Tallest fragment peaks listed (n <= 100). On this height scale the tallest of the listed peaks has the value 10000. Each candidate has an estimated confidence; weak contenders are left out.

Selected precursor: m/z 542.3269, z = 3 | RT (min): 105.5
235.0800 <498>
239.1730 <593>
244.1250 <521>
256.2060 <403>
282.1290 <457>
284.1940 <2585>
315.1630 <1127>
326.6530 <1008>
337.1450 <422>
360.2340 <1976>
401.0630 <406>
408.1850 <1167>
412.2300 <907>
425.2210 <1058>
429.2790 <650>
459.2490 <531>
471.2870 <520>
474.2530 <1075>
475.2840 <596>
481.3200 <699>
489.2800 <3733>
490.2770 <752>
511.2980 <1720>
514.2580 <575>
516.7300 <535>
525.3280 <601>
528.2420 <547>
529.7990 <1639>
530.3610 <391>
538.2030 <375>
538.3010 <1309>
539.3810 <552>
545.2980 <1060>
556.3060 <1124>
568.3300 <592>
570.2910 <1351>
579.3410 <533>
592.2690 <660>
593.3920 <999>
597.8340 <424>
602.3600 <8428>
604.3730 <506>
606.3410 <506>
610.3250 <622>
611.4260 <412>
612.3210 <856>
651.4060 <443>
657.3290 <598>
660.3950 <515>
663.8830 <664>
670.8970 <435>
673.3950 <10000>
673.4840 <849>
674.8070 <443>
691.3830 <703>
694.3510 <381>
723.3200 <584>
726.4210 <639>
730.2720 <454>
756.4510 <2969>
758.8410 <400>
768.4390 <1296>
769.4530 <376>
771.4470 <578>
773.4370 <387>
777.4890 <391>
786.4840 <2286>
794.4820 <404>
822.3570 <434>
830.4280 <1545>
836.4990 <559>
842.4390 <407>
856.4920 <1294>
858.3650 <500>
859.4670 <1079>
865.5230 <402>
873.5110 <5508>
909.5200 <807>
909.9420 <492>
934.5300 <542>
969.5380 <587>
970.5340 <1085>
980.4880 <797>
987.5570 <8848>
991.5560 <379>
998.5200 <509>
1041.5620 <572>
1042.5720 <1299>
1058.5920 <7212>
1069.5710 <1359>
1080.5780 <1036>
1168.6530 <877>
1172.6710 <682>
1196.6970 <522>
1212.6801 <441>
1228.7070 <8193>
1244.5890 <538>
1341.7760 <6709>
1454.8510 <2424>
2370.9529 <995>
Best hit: LGLLGLANSLAIEGRK
How sure: very high
Mods: none
Molecular formula: C72H129N21O21
Theoretical neutral mass: 1623.9672 Da
Precursor mass error: -5.1 ppm
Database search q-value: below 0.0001
Protein's organism: Homo sapiens
Precursor neutral mass: 1623.959 Da
Peak annotations: 360.23 y(3) | 489.28 y(4) | 602.36 y(5) | 673.40 y(6) | 786.48 y(7) | 873.51 y(8) | 987.56 y(9) | 1058.59 y(10) | 529.80 y(10)++ | 1228.71 y(12) | 1341.78 y(13) | 1454.85 y(14) | 756.45 y(15)++ | 284.19 b(3) | 769.45 y(7)-NH3 | 856.49 y(8)-NH3 | 969.54 y(9)-H2O | 970.53 y(9)-NH3 | 1041.56 y(10)-NH3 | 606.34 y(12)-NH3++ | 256.21 a(3) | 315.16 int. NSL

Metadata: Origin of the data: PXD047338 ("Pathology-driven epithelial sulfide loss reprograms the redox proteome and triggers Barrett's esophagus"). Species: Homo sapiens. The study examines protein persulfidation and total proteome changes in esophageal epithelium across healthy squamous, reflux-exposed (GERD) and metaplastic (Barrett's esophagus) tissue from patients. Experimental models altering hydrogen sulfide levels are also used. Sample details: material: esophageal biopsy. Enzyme: trypsin. The experiment used timsTOF Pro 2 as its mass spectrometer.